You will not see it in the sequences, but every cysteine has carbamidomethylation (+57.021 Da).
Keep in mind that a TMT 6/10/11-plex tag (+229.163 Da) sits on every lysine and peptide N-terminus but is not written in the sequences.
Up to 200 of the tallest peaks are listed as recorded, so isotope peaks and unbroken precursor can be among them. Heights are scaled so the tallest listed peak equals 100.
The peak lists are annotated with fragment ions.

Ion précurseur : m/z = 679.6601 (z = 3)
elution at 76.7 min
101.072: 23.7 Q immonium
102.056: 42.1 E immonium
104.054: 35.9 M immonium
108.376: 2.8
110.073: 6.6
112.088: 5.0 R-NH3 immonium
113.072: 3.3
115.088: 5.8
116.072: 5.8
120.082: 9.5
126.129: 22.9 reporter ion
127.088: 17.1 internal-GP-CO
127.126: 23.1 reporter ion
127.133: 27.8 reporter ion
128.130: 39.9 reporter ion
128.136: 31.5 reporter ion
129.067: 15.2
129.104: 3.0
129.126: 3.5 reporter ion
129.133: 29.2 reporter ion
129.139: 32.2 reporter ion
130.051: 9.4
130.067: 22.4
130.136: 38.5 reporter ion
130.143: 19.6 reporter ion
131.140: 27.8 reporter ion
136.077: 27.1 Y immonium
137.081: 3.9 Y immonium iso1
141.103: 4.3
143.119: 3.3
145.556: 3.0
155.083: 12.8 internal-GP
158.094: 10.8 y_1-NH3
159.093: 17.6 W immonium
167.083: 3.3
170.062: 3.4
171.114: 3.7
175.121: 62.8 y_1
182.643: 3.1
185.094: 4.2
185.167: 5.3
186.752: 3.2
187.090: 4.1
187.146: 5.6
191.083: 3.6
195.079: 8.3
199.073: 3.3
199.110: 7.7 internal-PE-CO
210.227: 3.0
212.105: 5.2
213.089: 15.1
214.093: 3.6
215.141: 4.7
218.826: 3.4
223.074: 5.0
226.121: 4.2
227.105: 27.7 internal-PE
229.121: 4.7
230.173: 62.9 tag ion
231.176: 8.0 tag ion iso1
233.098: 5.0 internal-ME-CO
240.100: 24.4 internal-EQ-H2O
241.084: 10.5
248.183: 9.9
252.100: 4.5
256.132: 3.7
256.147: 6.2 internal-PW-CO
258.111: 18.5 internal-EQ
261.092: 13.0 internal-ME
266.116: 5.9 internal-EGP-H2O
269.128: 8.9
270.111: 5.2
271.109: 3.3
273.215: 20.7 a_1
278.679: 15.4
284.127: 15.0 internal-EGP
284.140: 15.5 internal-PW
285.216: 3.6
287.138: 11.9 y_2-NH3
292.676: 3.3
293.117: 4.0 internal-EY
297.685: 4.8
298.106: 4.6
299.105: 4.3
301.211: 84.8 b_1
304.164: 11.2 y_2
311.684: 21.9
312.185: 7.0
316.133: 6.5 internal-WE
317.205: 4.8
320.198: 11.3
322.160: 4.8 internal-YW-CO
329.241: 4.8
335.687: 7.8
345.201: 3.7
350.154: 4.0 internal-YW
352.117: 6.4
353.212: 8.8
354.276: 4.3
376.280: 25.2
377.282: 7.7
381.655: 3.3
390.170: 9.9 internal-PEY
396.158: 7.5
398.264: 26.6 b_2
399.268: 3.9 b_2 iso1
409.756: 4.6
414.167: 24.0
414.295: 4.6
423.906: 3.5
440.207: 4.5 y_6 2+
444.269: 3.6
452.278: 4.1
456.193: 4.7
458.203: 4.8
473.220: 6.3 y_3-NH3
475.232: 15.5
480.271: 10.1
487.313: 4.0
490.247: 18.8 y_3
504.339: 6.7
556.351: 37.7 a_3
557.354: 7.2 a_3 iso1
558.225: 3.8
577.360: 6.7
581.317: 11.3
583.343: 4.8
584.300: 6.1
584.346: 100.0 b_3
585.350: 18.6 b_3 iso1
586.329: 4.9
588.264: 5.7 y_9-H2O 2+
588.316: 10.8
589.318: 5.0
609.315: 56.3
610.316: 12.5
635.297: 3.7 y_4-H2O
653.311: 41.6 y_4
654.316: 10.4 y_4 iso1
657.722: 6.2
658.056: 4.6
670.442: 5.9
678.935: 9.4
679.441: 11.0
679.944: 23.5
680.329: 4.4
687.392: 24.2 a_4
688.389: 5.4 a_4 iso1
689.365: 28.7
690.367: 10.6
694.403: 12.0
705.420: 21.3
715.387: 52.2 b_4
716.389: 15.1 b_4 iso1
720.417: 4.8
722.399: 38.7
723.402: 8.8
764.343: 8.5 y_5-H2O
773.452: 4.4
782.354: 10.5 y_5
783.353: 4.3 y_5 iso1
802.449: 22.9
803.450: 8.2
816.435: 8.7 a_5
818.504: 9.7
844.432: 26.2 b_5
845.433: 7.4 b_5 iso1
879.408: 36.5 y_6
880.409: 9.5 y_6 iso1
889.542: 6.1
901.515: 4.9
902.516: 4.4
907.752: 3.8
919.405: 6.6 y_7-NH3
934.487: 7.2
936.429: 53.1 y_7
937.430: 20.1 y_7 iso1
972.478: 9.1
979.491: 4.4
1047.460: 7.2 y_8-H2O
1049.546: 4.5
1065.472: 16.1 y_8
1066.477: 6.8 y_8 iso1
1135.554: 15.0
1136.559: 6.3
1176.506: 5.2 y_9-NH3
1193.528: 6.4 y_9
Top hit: APWMEQEGPEYWER
Est. probability: 99%
Could also be: -
Modified residues: only the fixed ones
Chemical formula: C90[13C]4H130N21[15N]O27S
Monoisotopic mass: 2035.9301 Da
Precursor error: +13.9 ppm
Intensity explained: 63%
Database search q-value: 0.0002
Precursor neutral mass: 2035.958 Da
Likely also present: IAYQLAVEAESEQK/3 at m/z 679.72, with y_1 376.280, b_2 414.295, y_2 504.339, b_3 577.360, b_4 705.420, y_4 720.417, b_5 818.504, b_6 889.542, y_7 1049.546

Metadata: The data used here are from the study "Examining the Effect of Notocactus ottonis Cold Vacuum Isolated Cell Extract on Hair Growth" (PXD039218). Recorded for this sample: organism: Mus musculus; material: skin; treatment: vehicle (propylene glycol, ethanol, water); time: 1 week; fraction: 4. Digestion was done with trypsin. Recorded with HCD fragmentation (instrument: Q Exactive).